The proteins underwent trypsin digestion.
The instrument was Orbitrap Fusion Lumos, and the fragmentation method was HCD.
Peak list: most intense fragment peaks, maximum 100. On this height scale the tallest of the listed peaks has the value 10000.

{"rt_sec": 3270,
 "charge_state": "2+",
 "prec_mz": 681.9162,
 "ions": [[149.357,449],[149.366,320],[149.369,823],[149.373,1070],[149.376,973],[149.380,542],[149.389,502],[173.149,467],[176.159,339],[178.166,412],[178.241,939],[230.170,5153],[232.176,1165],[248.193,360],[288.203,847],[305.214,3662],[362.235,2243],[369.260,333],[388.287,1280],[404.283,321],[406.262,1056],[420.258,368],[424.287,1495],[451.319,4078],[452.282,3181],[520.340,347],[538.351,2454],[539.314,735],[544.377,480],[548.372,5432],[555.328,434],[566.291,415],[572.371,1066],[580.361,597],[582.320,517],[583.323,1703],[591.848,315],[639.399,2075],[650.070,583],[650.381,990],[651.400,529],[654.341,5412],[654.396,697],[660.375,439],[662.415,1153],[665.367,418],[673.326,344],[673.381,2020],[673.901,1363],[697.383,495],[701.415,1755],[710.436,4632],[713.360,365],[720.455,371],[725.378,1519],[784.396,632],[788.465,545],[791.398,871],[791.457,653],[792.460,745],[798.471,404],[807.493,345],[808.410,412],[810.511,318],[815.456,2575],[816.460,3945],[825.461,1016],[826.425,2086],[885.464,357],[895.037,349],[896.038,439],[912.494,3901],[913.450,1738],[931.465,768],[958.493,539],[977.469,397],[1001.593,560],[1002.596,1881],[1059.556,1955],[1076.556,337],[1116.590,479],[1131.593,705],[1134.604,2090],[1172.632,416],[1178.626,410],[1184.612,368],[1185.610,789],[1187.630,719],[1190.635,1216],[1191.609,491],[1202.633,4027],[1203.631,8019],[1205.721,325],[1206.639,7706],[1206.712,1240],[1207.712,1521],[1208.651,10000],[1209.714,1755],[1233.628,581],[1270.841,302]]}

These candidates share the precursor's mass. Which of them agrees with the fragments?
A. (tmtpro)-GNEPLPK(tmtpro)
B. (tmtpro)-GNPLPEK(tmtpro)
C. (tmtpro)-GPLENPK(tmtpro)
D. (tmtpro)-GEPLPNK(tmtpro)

(tmtpro)-GPLENPK(tmtpro), choice C. The matched b and y ions number 6 for A, 5 for B, 9 for C and 7 for D.

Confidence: 0.98
Marked peaks: 451.319: y(1), 548.372: y(2), 662.415: y(3), 791.457: y(4), 1001.593: y(6), 362.235: b(1), 572.371: b(3), 701.415: b(4), 815.456: b(5), 544.377: a(3), 305.214: intact tag
Another precursor seems to contribute: (tmtpro)-FSDATSK(tmtpro) (2+, m/z 682.39): 538.351: y(2), 539.314: b(2), 639.399: y(3), 654.341: b(3), 710.436: y(4), 725.378: b(4), 825.461: y(5), 826.425: b(5), 912.494: y(6)